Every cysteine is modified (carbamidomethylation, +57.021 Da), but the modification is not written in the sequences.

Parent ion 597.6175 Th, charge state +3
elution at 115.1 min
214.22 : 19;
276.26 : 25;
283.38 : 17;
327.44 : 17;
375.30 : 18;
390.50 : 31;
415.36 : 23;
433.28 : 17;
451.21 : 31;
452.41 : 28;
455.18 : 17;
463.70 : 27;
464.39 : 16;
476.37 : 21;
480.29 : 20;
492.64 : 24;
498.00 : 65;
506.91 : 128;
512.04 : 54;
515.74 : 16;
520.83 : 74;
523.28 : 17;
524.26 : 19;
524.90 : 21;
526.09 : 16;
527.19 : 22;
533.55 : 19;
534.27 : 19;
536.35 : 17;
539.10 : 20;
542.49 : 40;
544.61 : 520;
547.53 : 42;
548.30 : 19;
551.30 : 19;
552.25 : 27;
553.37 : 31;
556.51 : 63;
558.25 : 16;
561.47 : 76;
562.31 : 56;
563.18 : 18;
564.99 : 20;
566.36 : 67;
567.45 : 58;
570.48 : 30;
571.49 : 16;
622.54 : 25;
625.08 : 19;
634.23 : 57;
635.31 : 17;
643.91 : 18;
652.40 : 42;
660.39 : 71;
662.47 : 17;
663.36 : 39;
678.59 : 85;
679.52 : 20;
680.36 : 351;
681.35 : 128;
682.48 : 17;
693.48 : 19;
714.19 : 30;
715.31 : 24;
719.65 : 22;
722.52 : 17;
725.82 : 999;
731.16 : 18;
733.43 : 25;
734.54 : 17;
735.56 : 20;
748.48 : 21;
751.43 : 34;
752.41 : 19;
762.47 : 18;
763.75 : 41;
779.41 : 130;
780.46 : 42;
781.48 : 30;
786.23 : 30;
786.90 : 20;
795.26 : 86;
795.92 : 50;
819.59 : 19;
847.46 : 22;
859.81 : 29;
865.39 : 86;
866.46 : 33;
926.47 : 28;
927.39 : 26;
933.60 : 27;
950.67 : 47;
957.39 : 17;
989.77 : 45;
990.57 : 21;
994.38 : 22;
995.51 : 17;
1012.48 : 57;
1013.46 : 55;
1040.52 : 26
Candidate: TTQSSFVNFVNDEFR
ID confidence: 99%
Precursor error: +2.0 ppm
Matched intensity: 30%
Backbone bonds with an ion: 8 of 14
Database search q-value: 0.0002
Ion assignments:
y3: 451.21
y4: 566.36
y5: 680.36
y6: 779.41
y7: 926.47
y8: 1040.52
y8++: 520.83
y9++: 570.48
y13++: 795.26
b6: 652.40
b7: 751.43
b8: 865.39
b9: 1012.48
b9++: 506.91
y5-NH3: 663.36
y11-H2O++: 678.59
b7-H2O: 733.43
b8-H2O: 847.46
y5 isotope: 681.35
b7 isotope: 752.41
y6 isotope: 780.46
b8 isotope: 866.46

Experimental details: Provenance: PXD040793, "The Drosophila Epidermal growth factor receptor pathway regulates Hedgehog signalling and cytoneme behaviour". The biological material was derived from Drosophila melanogaster. Larvae expressing UAS-Ihog-RFP or UAS-RFP (act-Gal4, Gal80ts, 18 h); RFP-Trap agarose immunoprecipitation; single SDS-PAGE gel slice, in-gel trypsin digestion; nanoLC C18 150 min gradient; LTQ-Orbitrap Velos DDA top20 CID. Recorded for this sample: material: whole larvae; genotype: act-Gal4, Gal80ts > UAS-Ihog-RFP; treatment: RFP-Trap pull-down of Ihog-RFP; time: 18 h transgene expression; extract: RFP-Trap immunoprecipitate. The enzyme used for digestion was trypsin. Peptides were fragmented with CID and the spectra were recorded on LTQ Orbitrap Velos. Fragments were measured at unit resolution, so match them within 0.5 m/z.